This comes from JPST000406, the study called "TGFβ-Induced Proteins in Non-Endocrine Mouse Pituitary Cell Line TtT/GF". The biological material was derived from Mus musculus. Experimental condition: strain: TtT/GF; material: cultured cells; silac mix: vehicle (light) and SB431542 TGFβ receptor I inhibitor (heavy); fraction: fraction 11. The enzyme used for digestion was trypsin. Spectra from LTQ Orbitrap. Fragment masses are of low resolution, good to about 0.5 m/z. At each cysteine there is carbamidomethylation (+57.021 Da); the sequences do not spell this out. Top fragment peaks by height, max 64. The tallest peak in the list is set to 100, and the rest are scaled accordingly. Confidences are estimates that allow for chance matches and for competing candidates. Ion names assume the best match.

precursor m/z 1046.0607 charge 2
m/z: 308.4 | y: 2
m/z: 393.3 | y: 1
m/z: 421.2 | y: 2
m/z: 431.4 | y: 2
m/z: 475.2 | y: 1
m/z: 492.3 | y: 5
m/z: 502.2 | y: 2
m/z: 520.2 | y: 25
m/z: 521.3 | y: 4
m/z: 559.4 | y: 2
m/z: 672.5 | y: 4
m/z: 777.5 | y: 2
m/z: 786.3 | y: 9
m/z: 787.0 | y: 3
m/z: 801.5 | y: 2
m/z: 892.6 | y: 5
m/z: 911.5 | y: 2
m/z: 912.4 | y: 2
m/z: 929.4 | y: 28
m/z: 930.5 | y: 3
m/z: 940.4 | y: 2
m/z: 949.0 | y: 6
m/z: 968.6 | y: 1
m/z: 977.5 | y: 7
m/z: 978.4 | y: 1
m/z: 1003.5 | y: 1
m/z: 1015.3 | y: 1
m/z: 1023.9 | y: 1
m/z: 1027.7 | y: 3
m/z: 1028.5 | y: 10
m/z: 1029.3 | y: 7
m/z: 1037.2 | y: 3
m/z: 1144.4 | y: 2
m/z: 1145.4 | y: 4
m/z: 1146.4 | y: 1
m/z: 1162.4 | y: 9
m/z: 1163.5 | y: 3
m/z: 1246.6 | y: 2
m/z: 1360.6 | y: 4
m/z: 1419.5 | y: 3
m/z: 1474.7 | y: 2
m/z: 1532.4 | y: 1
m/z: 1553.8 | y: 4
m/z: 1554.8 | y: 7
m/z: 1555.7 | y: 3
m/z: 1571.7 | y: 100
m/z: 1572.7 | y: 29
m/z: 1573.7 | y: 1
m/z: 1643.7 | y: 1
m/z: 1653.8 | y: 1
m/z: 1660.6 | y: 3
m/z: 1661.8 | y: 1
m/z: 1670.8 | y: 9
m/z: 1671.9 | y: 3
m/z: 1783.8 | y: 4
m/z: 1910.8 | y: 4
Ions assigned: 1571.7 -> y13+; 1572.7 -> y13+ isotope; 929.4 -> y7+; 520.2 -> b5+; 1162.4 -> b11+; 786.3 -> y13++; 1670.8 -> y14+; 1554.8 -> y13-NH3+; 977.5 -> y17++; 949.0 -> y16++; 892.6 -> y15++; 492.3 -> a5+; 1910.8 -> b17+; 521.3 -> b5+ isotope; 1783.8 -> y15+; 1553.8 -> y13-H2O+; 1360.6 -> y11+; 1163.5 -> b11+ isotope; 1671.9 -> y14+ isotope; 1419.5 -> b13+; 930.5 -> y7+ isotope; 1555.7 -> y13-NH3+ isotope; 1660.6 -> b15+; 421.2 -> b4+; 1246.6 -> y10+; 801.5 -> y6+; 912.4 -> y7-NH3+; 559.4 -> y4+; 1144.4 -> b11-H2O+; 502.2 -> b5-H2O+; 1643.7 -> b15-NH3+
Candidate sequences:
* HGLLVPNNTTDQELQHIR[Label:13C(6)] | 99%
Mods: a heavy SILAC label on R18
Error: +5.0 ppm
Cleavages seen: 13 of 17
Taxon: Mus musculus
Order not fixed by the main ion series: P6-N7, T9-D11, H16-I17